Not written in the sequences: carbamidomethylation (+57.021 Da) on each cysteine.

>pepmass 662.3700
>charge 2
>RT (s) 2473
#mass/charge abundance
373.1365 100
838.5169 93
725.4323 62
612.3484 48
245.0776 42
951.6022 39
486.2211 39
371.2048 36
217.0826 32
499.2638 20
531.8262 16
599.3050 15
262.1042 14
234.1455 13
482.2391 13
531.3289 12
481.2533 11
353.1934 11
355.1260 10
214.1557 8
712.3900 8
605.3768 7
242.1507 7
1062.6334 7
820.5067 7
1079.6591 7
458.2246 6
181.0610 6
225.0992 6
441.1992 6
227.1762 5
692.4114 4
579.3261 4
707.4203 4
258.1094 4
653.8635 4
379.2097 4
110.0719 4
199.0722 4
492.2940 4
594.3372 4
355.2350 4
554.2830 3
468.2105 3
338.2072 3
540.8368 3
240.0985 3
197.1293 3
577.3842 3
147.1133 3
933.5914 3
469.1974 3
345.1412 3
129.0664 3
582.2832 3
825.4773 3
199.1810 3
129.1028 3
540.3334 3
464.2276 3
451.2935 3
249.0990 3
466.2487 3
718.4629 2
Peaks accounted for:
147.1133  y1 +K
234.1455  y2 +S
371.2048  y3 +H
499.2638  y4 +Q
612.3484  y5 +L
725.4323  y6 +L
838.5169  y7 +L
951.6022  y8 +I
1079.6591  y9 +Q
540.3334  y9^2+
245.0776  b2 +DE
373.1365  b3 +Q
486.2211  b4 +I
599.3050  b5 +L
712.3900  b6 +L
825.4773  b7 +L
129.1028  y1-H2O
353.1934  y3-H2O
481.2533  y4-H2O
482.2391  y4-NH3
594.3372  y5-H2O
707.4203  y6-H2O
820.5067  y7-H2O
933.5914  y8-H2O
1062.6334  y9-NH3
531.3289  y9-H2O^2+
531.8262  y9-NH3^2+
355.1260  b3-H2O
468.2105  b4-H2O
469.1974  b4-NH3
582.2832  b5-NH3
217.0826  a2
345.1412  a3
458.2246  a4
199.1810  internal IL-CO
214.1557  internal QI-CO
225.0992  internal HS
227.1762  internal IL
240.0985  internal EQ-H2O
242.1507  internal QI
258.1094  internal EQ
355.2350  internal QIL
379.2097  internal LQH
492.2940  internal LLQH
110.0719  imm(H)
540.8368  y9^2+ M+1
Best hit: DEQILLLQHSK, 99%
PTMs: none | Elemental formula: C58H98N16O19 | Precursor mass error: +4.6 ppm | Protein: PALM2-AKAP2 fusion protein (PALM2AKAP2, Q9Y2D5) | Protein positions: 32-42 | Organism: Homo sapiens | Residues the ladder does not order: D1-E2

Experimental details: Derived from Homo sapiens. Precursor fragmentation: HCD.